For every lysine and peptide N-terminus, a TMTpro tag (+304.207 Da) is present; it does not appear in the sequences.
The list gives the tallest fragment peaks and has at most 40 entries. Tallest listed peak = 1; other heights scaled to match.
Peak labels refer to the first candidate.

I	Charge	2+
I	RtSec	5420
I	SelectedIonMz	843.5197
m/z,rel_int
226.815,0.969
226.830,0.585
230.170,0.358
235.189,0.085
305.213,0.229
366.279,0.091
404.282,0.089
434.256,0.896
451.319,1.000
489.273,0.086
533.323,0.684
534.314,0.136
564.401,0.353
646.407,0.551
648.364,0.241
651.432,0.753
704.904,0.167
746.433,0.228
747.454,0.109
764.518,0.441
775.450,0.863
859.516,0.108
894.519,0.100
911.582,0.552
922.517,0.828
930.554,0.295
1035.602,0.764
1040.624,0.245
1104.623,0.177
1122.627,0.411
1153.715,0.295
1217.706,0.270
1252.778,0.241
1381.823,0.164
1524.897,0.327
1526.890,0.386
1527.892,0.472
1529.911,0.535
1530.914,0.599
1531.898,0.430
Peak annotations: 451.32 = y1 +K; 564.40 = y2 +L; 651.43 = y3 +S; 764.52 = y4 +L; 911.58 = y5 +F; 1040.62 = y6 +E; 1153.72 = y7 +L; 1252.78 = y8 +V; 434.26 = b1 +E; 533.32 = b2 +V; 646.41 = b3 +L; 775.45 = b4 +E; 922.52 = b5 +F; 1035.60 = b6 +L; 1122.63 = b7 +S; 1104.62 = b7-H2O; 1217.71 = b8-H2O; 747.45 = a4; 894.52 = a5; 489.27 = internal VLEF; 305.21 = cleaved tag
Leading candidate: EVLEFLSLK
Est. probability: 95%
Modified residues: only the fixed ones
Chemical formula: C67[13C]14H134N12[15N]4O21
Precursor error: -0.7 ppm
Matched intensity: 61%
Protein's organism: Bdellovibrio bacteriovorus
Neutral mass: 1685.025 Da
Residues whose order the peaks leave open: none

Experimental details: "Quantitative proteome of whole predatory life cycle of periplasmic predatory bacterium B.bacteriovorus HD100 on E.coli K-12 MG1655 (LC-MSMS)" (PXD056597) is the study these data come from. Biological source: Bdellovibrio bacteriovorus HD100. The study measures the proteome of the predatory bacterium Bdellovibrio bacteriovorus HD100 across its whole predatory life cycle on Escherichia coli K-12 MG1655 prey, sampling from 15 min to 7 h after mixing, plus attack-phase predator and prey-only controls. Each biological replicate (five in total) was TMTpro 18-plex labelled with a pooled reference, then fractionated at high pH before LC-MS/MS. Conditions of this sample: strain: HD100 and K-12 MG1655; material: cell pellet; genotype: wild type; medium: Ca/HEPES buffer. The protease used was trypsin. Data were collected on Orbitrap Fusion Lumos.